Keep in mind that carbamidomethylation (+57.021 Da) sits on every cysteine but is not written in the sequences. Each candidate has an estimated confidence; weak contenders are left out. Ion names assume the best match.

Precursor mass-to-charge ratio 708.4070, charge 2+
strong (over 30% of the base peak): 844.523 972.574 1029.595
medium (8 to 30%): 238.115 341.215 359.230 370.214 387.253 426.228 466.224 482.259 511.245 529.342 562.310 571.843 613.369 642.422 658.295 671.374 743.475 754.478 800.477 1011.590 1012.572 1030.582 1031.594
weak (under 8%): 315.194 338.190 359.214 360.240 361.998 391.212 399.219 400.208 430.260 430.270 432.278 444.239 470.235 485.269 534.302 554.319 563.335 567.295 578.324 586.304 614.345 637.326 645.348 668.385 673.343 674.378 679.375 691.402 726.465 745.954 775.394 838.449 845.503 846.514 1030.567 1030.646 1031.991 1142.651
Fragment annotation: 359.230 y3 +IAR; 430.270 y4 +A; 529.342 y5 +V; 642.422 y6 +L; 743.475 y7 +T; 844.523 y8 +T; 972.574 y9 +Q; 1029.595 y10 +G; 571.843 y11++ +I; 444.239 b5; 673.343 b7 +QT; 1011.590 y10-H2O; 1012.572 y10-NH3; 563.335 y11-NH3++; 613.369 y12-H2O++; 426.228 b5-H2O; 645.348 a7
Likeliest peptide: ATTIGQTTLVAIAR, probability 0.99
Mods: none | Molecular formula: C61H110N18O20 | Calculated monoisotopic mass: 1414.8144 Da | Precursor mass error: -10.5 ppm | Bonds covered: 9 of 13 | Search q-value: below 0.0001 | Observed mass: 1414.799 Da | Order taken from the database: A1-T3, I12-R14

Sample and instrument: Experimental condition: organism: Macaca fascicularis; material: sperm. For digestion, trypsin was used. Note that the instrument was timsTOF Pro.